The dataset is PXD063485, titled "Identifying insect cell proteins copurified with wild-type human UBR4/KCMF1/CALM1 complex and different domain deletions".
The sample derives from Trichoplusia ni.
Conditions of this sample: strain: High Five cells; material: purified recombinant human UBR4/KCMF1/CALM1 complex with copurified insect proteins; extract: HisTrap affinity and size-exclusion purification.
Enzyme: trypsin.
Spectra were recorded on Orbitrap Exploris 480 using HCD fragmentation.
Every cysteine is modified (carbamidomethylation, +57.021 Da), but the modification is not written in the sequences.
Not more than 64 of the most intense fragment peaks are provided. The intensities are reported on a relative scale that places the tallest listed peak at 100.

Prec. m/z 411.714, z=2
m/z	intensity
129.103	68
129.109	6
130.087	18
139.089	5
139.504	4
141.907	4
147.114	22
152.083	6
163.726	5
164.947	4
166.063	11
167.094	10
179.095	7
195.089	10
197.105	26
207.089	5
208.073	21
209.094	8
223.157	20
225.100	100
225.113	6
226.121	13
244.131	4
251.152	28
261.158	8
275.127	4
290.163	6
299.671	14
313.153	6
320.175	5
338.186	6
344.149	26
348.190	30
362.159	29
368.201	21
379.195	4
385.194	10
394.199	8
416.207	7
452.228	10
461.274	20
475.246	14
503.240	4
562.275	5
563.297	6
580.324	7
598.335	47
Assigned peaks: y1-H2O at 129.103; y1-NH3 at 130.087; y1 at 147.114; a2 at 197.105; b2-H2O at 207.089; int. HL-CO at 223.157; b2 at 225.100; y2-NH3 at 244.131; int. HL at 251.152; y2 at 261.158; int. HH at 275.127; y5++ at 299.671; int. HLS-H2O at 320.175; int. HLS at 338.186; b3-H2O at 344.149; y3 at 348.190; b3 at 362.159; y6++ at 368.201; int. HLSN at 452.228; y4 at 461.274; b4 at 475.246; b5 at 562.275; y5-H2O at 580.324; y5 at 598.335
Ranking:
1) SHHLSNK (confident)
Formula: C34H55N13O11
Share of listed intensity explained: 76%
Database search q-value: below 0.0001
Observed mass: 821.413 Da
Residues the ladder does not order: none